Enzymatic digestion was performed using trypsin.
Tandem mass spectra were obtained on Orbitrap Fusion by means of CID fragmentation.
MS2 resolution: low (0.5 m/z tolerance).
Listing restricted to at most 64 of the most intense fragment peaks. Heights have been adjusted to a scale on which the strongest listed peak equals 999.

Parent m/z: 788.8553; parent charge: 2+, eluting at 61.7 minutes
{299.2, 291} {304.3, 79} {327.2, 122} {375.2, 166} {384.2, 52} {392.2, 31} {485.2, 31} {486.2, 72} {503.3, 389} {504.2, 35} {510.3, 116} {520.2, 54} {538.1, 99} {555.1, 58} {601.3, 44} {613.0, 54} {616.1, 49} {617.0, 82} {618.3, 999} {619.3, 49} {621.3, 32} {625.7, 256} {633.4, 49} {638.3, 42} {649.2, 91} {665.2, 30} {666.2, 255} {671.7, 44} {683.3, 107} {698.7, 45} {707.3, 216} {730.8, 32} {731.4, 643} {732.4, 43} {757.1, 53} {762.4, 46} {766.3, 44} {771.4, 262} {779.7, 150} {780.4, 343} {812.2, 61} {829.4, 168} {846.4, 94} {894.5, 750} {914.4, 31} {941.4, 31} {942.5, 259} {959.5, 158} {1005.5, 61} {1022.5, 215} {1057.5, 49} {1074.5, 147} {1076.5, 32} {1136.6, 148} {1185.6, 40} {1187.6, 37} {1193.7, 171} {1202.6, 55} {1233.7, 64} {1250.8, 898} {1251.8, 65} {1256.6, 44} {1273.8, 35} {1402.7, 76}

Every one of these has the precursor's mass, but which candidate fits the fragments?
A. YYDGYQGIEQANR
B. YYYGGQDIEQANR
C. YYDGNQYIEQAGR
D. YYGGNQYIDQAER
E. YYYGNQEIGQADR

Final answer: D, YYGGNQYIDQAER. b and y ion matches: 7 for A, 8 for B, 6 for C, 22 for D and 5 for E.

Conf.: 99%
Peak annotations: y_2 (304.3), y_3 (375.2), y_4 (503.3), y_5 (618.3), y_6 (731.4), y_7 (894.5), y_8 (1022.5), y_9 (1136.6), y_10 (1193.7), y_11 (1250.8), y_11++ (625.7), y_12++ (707.3), b_2 (327.2), b_3 (384.2), b_5 (555.1), b_6 (683.3), b_7 (846.4), b_8 (959.5), b_9 (1074.5), b_10 (1202.6), b_12 (1402.7), y_4-NH3 (486.2), y_5-NH3 (601.3), y_8-NH3 (1005.5), y_11-NH3 (1233.7), y_11-H2O++ (617.0), b_5-NH3 (538.1), b_6-H2O (665.2), b_6-NH3 (666.2), b_7-NH3 (829.4), b_8-H2O (941.4), b_8-NH3 (942.5), b_9-NH3 (1057.5), b_10-NH3 (1185.6), b_11-NH3 (1256.6), a_2 (299.2), precursor-H2O++ (779.7), y_4 13C (504.2), y_5 13C (619.3), y_6 13C (732.4), y_11 13C (1251.8)